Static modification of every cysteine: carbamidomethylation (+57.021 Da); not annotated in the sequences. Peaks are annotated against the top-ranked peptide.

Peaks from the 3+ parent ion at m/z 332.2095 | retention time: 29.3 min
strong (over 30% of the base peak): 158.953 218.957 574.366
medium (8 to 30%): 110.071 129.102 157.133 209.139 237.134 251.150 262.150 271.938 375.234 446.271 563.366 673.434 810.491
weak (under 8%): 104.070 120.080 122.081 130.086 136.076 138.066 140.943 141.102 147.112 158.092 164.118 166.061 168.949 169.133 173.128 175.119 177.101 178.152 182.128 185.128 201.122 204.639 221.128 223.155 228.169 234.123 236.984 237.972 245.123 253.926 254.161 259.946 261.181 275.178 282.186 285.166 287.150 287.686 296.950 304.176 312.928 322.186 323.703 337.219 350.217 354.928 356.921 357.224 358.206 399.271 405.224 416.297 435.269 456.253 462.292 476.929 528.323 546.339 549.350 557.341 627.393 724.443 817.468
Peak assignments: y1 +R 175.12, y2 +S 262.15, y3 +L 375.23, y4 +A 446.27, y5 +K 574.37, y5^2 287.69, y6 +V 673.43, y6^2 337.22, y7 +H 810.49, y8^2 +L 462.29, b2 +AL 185.13, b3 +H 322.19, b5 +VK 549.35, b5^2 275.18, y1-NH3 158.09, y2-NH3 245.12, y3-H2O 357.22, y3-NH3 358.21, y5-NH3 557.34, b3-H2O 304.18, a2 157.13, internal-LHV 350.22, Imm-H 110.07
Ranked matches:
#1 ALHVKALSR	firm, 99%
Precursor mass error: -1.7 ppm
Share of listed intensity explained: 37%
Bonds covered: 8 of 8
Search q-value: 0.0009
Protein's organism: Homo sapiens
Neutral mass: 993.607 Da

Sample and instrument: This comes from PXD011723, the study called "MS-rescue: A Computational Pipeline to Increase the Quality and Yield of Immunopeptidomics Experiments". Sample source (organism): Homo sapiens. Immunopeptidomics of the Jurkat T-cell leukemia line, in which HLA class I peptides were isolated after cell lysis with different detergents at concentrations above or below their critical micelle concentration. The data serve to test a computational pipeline that refines peptide-spectrum assignment using the HLA allele binding specificities of the cell line. Enzyme: none (no digestion step). Measured on Orbitrap Fusion Lumos.